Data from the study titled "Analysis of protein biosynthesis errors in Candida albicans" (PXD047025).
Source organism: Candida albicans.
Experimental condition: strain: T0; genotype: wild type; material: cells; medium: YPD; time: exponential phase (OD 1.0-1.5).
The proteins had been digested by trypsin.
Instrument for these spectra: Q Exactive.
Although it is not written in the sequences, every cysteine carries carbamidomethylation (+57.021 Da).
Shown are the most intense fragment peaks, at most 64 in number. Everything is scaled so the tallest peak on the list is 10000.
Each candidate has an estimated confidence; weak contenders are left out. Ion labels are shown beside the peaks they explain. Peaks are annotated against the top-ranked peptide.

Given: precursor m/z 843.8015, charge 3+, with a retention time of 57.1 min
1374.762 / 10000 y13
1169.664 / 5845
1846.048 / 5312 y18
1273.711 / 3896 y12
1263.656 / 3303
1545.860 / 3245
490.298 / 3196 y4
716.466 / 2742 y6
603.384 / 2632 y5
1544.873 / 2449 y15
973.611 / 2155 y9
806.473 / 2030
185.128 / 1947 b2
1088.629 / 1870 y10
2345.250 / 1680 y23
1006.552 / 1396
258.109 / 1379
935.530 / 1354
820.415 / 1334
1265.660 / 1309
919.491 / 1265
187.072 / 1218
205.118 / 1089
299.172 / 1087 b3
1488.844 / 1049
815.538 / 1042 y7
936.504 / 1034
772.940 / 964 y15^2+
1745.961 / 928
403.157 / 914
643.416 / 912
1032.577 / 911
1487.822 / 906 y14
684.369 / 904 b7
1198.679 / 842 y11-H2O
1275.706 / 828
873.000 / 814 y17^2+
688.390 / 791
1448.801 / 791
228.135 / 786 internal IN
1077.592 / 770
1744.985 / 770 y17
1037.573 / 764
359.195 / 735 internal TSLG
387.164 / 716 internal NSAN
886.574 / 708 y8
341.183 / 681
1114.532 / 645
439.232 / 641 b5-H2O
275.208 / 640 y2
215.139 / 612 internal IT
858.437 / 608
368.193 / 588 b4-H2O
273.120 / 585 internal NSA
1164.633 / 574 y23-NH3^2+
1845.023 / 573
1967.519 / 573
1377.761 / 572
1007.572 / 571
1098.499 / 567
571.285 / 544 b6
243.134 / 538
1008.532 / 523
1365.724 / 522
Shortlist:
1) AINSANITSLGITGQDSAVIISQKK 99%
Molecular formula: C108H189N31O38; Calculated monoisotopic mass: 2528.3810 Da; Error: +0.7 ppm; Intensity explained: 56%; Protein match: Proteasome subunit alpha type (SCL1, A0A1D8PJ20); Protein positions: 29-53; Measured neutral mass: 2528.383 Da